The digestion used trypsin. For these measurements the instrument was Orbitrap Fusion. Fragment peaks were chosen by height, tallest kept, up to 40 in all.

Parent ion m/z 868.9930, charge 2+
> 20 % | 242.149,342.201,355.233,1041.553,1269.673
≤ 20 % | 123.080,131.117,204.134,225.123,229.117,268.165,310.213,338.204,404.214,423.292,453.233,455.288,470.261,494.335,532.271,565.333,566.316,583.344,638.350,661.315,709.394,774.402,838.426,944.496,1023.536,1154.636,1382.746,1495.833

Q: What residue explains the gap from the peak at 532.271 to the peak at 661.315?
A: Gap: 129.044 | Match: glutamate (E) | Residue mass: 129.043

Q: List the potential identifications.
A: IQLLDLPGIIEGAAEGK
Confidence: confident
Other contenders: nothing close

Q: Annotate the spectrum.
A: 204.134: y2, 404.214: y4, 532.271: y6, 661.315: y7, 774.402: y8, 944.496: y10, 1041.553: y11, 1154.636: y12, 1269.673: y13, 1382.746: y14, 1495.833: y15, 242.149: b2, 355.233: b3, 583.344: b5, 1023.536: y11-18, 225.123: b2-17, 338.204: b3-17, 565.333: b5-18, 566.316: b5-17, 229.117: internal-LD, 268.165: internal-LPG, 342.201: internal-LLD, 455.288: internal-LLDL, 470.261: internal-QLLD

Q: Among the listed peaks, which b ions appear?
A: b2, b3 and b5.